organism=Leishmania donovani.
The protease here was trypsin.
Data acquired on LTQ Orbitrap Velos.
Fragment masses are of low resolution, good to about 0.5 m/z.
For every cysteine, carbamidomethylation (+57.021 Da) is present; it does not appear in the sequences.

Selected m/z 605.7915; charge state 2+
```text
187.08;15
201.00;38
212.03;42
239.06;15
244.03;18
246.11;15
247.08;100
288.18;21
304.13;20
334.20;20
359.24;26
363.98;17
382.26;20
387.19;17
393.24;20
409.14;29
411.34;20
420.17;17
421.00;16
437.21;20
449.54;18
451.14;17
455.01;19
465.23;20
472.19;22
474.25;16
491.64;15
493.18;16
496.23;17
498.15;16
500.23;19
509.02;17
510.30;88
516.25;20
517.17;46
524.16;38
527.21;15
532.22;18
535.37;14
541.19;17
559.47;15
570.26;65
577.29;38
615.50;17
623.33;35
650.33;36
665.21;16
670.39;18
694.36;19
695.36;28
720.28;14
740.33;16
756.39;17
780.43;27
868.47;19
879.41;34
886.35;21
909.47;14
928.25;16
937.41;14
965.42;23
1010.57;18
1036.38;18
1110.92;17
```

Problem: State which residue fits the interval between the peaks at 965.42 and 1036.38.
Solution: With a residue mass of 71.04, alanine (A) matches the gap of 70.96.

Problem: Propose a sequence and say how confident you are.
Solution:
  DADNTAITYAR 99%

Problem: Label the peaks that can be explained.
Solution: y4 = 510.30, b6-H2O = 570.26, b5 = 517.17, y5 = 623.33, y3 = 409.14, b9 = 965.42, b5-NH3 = 500.23, y6 = 694.36, b10 = 1036.38, y4-NH3 = 493.18, y2 = 246.11, b2 = 187.08, a9 = 937.41, y8 = 909.47

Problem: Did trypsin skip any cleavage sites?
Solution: None.

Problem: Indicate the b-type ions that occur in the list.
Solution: b2, b5, b9 and b10.